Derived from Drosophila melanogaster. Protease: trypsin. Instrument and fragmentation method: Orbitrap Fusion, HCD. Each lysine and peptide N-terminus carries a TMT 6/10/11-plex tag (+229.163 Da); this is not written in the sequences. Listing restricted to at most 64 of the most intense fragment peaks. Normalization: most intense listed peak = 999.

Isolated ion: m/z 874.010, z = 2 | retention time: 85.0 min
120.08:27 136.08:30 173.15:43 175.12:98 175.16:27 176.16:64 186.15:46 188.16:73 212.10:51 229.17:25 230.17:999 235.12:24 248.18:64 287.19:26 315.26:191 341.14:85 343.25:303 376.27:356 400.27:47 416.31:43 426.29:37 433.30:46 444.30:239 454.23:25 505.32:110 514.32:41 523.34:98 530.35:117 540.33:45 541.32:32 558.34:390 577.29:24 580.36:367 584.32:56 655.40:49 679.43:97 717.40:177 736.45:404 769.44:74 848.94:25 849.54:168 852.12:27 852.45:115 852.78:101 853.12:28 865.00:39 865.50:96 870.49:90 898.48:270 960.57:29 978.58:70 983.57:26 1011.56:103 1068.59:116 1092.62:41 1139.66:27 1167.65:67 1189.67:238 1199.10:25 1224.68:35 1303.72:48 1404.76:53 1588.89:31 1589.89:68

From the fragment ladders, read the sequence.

The precursor at m/z 874.010, charge 2+, has a neutral mass of 1746.005 Da.

y-ion series, C-terminus onward, starting at 19.018 (water plus a proton):
y1 376.27: +357.25 = K(+229.16)
y2 523.34: +147.07 = F
y3 580.36: +57.02 = G
y4 679.43: +99.07 = V
y5 736.45: +57.02 = G
y6 849.54: +113.09 = L/I
y7 978.58: +129.04 = E
y8 1092.62: +114.04 = N
y9 1189.67: +97.05 = P
y10 1303.72: +114.05 = N
y11 1404.76: +101.04 = T
Subtract the last y ion from the whole peptide (MH+): 342.25 = L/I with the terminal +229.16

b series, reading in from the N-terminus, initial value a proton (1.007):
b1 343.25: +342.24 = L/I with the terminal +229.16
b2 444.30: +101.05 = T
b3 558.34: +114.04 = N
b4 655.40: +97.06 = P
b5 769.44: +114.04 = N
b6 898.48: +129.04 = E
b7 1011.56: +113.08 = L/I
b8 1068.59: +57.03 = G
b9 1167.65: +99.06 = V
b10 1224.68: +57.03 = G
What is left from the last b ion to MH+ less water: 504.32 = maybe F + K(+229.16); order not shown

Peptide matched to the spectrum: LTNPNEIGVGFK, computed mass 1746.008 Da. The mass differences alone cannot distinguish L from I.

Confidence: 99%
Fragment matches:
mz,ion
120.08,immonium F
212.10,int(NP)
230.17,whole tag
315.26,a1
341.14,int(PNE)
343.25,b1
376.27,y1
416.31,a2
426.29,b2-H2O
444.30,b2
454.23,int(PNEI)
523.34,y2
530.35,a3
540.33,b3-H2O
541.32,b3-NH3
558.34,b3
580.36,y3
655.40,b4
679.43,y4
736.45,y5
769.44,b5
849.54,y6
865.00,prec-H2O++
865.50,prec-NH3++
870.49,a6
898.48,b6
960.57,y7-H2O
978.58,y7
983.57,a7
1011.56,b7
1068.59,b8
1092.62,y8
1139.66,a9
1167.65,b9
1189.67,y9
1224.68,b10
1303.72,y10
1404.76,y11